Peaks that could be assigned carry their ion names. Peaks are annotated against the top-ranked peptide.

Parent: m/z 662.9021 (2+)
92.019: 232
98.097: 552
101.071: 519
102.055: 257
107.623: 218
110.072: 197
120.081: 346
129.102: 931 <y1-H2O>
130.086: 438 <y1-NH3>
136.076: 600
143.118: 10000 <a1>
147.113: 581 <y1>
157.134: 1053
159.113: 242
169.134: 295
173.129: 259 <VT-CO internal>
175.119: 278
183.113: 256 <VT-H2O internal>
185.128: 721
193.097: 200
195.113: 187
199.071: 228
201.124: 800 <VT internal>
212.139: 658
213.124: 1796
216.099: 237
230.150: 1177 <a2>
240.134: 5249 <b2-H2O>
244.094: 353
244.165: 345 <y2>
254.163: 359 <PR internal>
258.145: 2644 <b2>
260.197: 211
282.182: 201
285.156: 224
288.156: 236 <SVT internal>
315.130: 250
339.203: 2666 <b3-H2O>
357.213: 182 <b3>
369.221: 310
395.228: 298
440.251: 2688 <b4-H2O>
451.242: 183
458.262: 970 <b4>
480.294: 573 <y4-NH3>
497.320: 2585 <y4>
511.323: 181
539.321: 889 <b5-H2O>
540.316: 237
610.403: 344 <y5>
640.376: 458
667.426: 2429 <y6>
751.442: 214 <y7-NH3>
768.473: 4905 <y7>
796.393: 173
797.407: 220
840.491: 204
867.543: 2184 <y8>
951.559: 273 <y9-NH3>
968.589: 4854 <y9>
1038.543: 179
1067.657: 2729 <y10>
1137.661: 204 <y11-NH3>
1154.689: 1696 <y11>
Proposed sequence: [Carbamidomethyl]-LSVTVTGIPRPK
Chance of being right: 85%
Also possible: other, probability 15%
Calculated monoisotopic mass: 1323.7874 Da; Error: +1.7 ppm; Share of listed intensity explained: 81%; Precursor neutral mass: 1323.790 Da; Order taken from the database: P9-R10

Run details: Material from Sus scrofa domesticus was analysed. Sample conditions: material: decellularized heart extracellular matrix hydrogel. Enzyme used for proteolysis: trypsin. Spectra were recorded on Q Exactive HF using HCD fragmentation.